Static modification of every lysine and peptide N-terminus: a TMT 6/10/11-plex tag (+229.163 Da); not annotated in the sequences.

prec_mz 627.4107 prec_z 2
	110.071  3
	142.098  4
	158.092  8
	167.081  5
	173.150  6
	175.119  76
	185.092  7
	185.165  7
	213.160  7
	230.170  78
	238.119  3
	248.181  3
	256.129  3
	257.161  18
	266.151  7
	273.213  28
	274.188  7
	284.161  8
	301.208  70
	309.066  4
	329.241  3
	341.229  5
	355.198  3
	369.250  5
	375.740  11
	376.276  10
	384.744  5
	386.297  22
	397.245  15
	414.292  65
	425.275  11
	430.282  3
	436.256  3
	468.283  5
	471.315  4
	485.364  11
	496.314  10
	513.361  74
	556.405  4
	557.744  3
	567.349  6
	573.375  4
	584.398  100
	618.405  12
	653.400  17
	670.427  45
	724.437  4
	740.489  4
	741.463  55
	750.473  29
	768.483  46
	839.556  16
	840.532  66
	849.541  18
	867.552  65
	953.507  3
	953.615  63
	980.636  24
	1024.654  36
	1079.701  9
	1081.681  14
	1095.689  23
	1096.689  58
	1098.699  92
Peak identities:
b_4+	584.398
whole tag	230.170
y_1+	175.119
b_3+	513.361
b_1+	301.208
y_8+	840.532
b_7+	867.552
b_2+	414.292
y_9+	953.615
y_7+	741.463
b_6+	768.483
y_6+	670.427
b_6-H2O+	750.473
a_1+	273.213
b_8+	980.636
a_2+	386.297
y_2-NH3+	257.161
b_7-H2O+	849.541
y_6-NH3+	653.400
a_7+	839.556
PSVI internal	397.245
precursor-H2O++	618.405
a_3+	485.364
PSVIV internal	496.314
b_9+	1079.701
PSV internal	284.161
y_1-NH3+	158.092
LV internal	213.160
LV-CO internal	185.165
PSV-H2O internal	266.151
y_2+	274.188
PS internal	185.092
PS-H2O internal	167.081
a_4+	556.405
y_7-NH3+	724.437
a_6+	740.489
y_5+	573.375
APS-H2O internal	238.119
APS internal	256.129
VAPS internal	355.198
Possible peptides:
- ALVAPSVIVR	99%
Mods: only the fixed ones; Theoretical neutral mass: 1252.8070 Da; Precursor error: -0.1 ppm; Matched intensity: 78%; Backbone bonds with an ion: 9 of 9; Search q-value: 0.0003; Protein's organism: Canis lupus

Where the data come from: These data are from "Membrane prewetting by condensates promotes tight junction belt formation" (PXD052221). Sampled organism(s): Canis lupus familiaris. Conditions of this sample: strain: MDCK-II. Protease: trypsin. Acquired on Orbitrap Fusion Lumos.